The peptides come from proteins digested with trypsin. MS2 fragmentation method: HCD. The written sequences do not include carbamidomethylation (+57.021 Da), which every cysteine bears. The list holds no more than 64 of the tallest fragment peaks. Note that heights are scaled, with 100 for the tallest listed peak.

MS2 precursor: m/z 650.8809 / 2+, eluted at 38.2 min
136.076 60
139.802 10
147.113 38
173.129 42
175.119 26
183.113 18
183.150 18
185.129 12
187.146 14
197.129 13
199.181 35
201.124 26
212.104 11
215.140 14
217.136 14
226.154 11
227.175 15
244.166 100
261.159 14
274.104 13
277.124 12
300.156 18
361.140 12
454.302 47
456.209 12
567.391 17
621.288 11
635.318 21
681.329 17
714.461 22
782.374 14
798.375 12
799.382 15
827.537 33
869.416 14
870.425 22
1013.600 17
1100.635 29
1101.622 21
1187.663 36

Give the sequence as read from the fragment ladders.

The precursor at m/z 650.8809 with charge 2+ has a neutral mass of 1299.747 Da.

y-ion ladder, read starting at the C-terminus, from H2O plus a proton (19.018):
y1 147.113: +128.095 = K
y2 244.166: +97.053 = P
y4 454.302: +210.136 = maybe L/I + P; order not shown
y5 567.391: +113.089 = L/I
y6 714.461: +147.070 = F
y7 827.537: +113.076 = L/I
y(n) 1013.600: +186.063 = maybe W, or A + D, or E + G; order not shown
y(n) 1100.635: +87.035 = S
y(n) 1187.663: +87.028 = S
Going from the last y ion to the whole peptide (MH+): 113.09 = L/I

Combined: LSS[gap 186.063]LFL[gap 210.136]PK. These steps give only the mass of each gap. L stands for leucine or isoleucine, which have the same mass.

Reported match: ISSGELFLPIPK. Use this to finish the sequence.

- GE: calculated 186.064, observed 186.063
- PI: calculated 210.137, observed 210.136
The whole peptide comes to 1299.744 Da, against 1299.747 measured.

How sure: 99%
Marked peaks: [(147.113, "y1"), (173.129, "a2"), (183.113, "b2-H2O"), (201.124, "b2"), (226.154, "y2-H2O"), (244.166, "y2"), (261.159, "internal LF"), (274.104, "internal SGE"), (300.156, "internal GEL"), (454.302, "y4"), (456.209, "b5-H2O"), (567.391, "y5"), (714.461, "y6"), (827.537, "y7"), (1013.600, "y9"), (1100.635, "y10"), (1187.663, "y11")]